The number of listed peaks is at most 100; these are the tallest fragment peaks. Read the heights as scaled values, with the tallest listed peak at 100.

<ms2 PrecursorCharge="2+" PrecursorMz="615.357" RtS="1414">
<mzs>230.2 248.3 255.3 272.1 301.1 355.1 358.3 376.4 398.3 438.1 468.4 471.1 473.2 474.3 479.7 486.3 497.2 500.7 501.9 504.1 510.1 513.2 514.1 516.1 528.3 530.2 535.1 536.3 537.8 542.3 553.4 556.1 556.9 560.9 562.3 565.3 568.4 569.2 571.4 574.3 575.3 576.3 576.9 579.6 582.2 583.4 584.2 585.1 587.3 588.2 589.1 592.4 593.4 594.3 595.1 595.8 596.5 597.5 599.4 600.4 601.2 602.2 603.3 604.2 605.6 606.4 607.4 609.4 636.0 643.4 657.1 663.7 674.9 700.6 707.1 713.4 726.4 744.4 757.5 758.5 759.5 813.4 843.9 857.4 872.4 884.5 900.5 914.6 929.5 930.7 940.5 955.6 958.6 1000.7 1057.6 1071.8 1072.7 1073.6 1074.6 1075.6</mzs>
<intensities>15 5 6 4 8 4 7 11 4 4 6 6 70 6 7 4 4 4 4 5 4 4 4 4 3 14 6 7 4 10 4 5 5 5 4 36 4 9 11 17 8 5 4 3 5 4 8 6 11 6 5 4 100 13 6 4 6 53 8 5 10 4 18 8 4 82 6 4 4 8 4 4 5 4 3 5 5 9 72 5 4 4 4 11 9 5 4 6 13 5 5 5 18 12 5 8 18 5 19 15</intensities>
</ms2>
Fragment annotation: {"272.1": "y2", "486.3": "y4", "587.3": "y5", "757.5": "y6", "872.4": "y7", "929.5": "y8", "301.1": "b1", "358.3": "b2", "473.2": "b3", "643.4": "b4", "744.4": "b5", "857.4": "b6", "958.6": "b7", "468.4": "y4-H2O", "726.4": "b5-H2O", "940.5": "b7-H2O", "606.4": "prec-H2O²⁺", "474.3": "b3 isotope", "758.5": "y6 isotope"}
Ranked matches:
1) [+229.1629]-AGDK[+42.0106]TLTPR | very high
Elemental formula: C50[13C]4H93N14[15N]O17
Monoisotopic mass: 1228.6978 Da
Share of listed intensity explained: 34%
Bonds covered: 7 of 8
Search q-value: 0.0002
Protein's organism: Homo sapiens
Precursor neutral mass: 1228.699 Da
Stretches of unproven order: P8-R9

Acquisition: Sample species: Homo sapiens. Conditions of this sample: material: cells; health: high grade serous ovarian cancer; extract: acetyl-lysine peptide enrichment (acetylome); multiplexed conditions: cell line pairs (platinum-sensitive and resistant), carboplatin 8 h, 24 h or vehicle, plus bridge channel. Proteolysis: trypsin. Acquisition: CID on Orbitrap Fusion. MS2 resolution: low (0.5 m/z tolerance).